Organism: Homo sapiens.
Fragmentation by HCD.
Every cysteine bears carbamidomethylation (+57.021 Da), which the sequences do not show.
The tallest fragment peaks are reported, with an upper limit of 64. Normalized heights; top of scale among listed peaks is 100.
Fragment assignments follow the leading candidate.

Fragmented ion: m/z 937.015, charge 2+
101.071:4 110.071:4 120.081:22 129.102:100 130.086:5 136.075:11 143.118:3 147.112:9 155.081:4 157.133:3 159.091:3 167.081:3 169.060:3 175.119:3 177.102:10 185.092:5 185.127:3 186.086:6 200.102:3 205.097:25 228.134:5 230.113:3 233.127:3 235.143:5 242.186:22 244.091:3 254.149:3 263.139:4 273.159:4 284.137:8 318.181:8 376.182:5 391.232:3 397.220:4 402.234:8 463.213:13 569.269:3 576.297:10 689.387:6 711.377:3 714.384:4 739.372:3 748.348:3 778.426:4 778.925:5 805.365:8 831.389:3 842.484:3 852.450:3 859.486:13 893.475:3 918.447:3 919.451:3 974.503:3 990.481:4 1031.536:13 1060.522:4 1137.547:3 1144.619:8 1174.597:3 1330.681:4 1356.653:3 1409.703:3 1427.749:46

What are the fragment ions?
y1+ 147.112; y4+ 376.182; y5+ 463.213; y6+ 576.297; y7+ 689.387; y9+ 859.486; y11+ 1031.536; y12+ 1144.619; y14+ 1427.749; y14++ 714.384; y15++ 778.426; b2+ 205.097; b3+ 318.181; b7+ 842.484; y1-H2O+ 129.102; y1-NH3+ 130.086; a2+ 177.102; int(LK) 242.186; int(PW) 284.137; int(PWL) 397.220; int(PWLGD) 569.269; F immonium 120.081; W immonium 159.091; y15++ isotope 778.925

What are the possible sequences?
1) GFLKPWLGDGLLLSGGDK, firm, 99%

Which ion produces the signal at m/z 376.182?
The peak at m/z 376.182 is assigned to y4+, which represents the last 4 residues (GGDK), charge 1+.

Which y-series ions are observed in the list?
y1, y4, y5, y6, y7, y9, y11, y12, y14 and y15.

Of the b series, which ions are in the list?
b2, b3 and b7.

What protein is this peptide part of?
Cytochrome P450 4F11 (CYP4F11, Q9HBI6), residues 126 to 143.